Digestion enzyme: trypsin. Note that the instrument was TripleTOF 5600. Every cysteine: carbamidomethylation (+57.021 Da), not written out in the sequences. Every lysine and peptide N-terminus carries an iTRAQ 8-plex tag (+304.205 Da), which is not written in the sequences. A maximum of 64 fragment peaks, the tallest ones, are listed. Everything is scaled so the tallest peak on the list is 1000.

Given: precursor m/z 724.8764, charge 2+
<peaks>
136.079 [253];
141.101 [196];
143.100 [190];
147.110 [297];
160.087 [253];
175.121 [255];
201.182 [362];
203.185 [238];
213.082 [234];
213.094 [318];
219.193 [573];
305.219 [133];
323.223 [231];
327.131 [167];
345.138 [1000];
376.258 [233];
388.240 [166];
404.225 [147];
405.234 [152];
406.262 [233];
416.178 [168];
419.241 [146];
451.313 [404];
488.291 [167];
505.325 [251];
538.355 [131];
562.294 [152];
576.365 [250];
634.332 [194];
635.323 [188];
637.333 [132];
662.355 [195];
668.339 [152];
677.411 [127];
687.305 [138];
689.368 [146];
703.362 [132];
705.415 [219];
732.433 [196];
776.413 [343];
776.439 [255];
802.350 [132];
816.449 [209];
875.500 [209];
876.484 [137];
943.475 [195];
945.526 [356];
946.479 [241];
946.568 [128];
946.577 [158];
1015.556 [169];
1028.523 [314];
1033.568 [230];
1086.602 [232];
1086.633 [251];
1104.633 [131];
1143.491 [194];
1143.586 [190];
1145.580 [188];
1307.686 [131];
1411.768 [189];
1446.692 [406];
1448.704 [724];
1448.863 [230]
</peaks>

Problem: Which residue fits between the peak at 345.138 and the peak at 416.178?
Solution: Here the gap is 71.040, a match for alanine (A) with its residue mass of 71.037.

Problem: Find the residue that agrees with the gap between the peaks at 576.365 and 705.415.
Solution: Spacing 129.050 -> glutamate (E), residue mass 129.043.

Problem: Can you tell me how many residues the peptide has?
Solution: 12 residues in total.

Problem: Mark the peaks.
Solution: 345.14 y3; 416.18 y4; 406.26 b1; 505.33 b2; 576.37 b3; 705.42 b4; 776.44 b5; 875.50 b6; 946.57 b7; 1033.57 b8; 1104.63 b9; 327.13 y3-H2O; 1015.56 b8-H2O; 1086.60 b9-H2O; 677.41 a4

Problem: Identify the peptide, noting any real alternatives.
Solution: TVAEAVASAPDN (firm)

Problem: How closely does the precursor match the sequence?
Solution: We calculate m/z 724.8803, so the error is -5.4 ppm.

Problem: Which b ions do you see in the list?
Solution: b1, b2, b3, b4, b5, b6, b7, b8 and b9.

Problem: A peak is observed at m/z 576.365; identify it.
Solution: Identity of m/z 576.365: b3 - the first 3 residues (TVA), charge 1+.